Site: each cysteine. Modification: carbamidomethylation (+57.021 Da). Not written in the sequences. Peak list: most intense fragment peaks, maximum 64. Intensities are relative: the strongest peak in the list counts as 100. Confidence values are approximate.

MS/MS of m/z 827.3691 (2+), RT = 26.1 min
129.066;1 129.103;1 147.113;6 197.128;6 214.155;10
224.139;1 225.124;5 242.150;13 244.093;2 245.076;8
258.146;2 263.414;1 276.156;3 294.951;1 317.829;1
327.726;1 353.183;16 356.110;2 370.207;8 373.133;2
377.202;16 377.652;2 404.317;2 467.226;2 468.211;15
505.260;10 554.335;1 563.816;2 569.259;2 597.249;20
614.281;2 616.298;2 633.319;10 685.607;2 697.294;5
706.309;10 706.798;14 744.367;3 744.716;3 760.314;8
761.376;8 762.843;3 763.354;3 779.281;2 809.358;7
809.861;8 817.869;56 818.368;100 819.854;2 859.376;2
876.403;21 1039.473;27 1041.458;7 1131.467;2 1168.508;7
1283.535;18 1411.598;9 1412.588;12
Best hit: QLQDEYDQQQTEK via the M+1 peak [probable]
Formula: C68H105N19O29
Calculated mass: 1651.7326 Da
Intensity explained: 81%
Protein: Rabenosyn-5 (RBSN, Q9H1K0)
Location: 491-503
Taxon: Homo sapiens
Order not shown by the fragments: none
Ion assignments: parent-H2O^2+i (818.37) | parent-H2O^2 (817.87) | y8 (1039.47) | y7 (876.40) | b5-NH3 (597.25) | y10 (1283.54) | y3 (377.20) | b3-NH3 (353.18) | b4-NH3 (468.21) | b2 (242.15) | y4 (505.26) | y5 (633.32) | a2 (214.16) | y11 (1411.60) | b6-NH3 (760.31) | internal DE (245.08) | y6 (761.38) | b3 (370.21) | y9 (1168.51) | y1 (147.11) | y11-H2O^2 (697.29) | b2-NH3 (225.12) | y12^2 (762.84) | y2 (276.16) | b4-H2O (467.23) | b5 (614.28) | b9-NH3 (1131.47) | y7-NH3 (859.38) | internal QD (244.09) | internal QDE (373.13) | y5-NH3 (616.30) | y2-H2O (258.15) | b2-H2O (224.14) | y1-H2O (129.10)

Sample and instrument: Sample from Homo sapiens. For digestion, trypsin was used. Fragmentation type: HCD.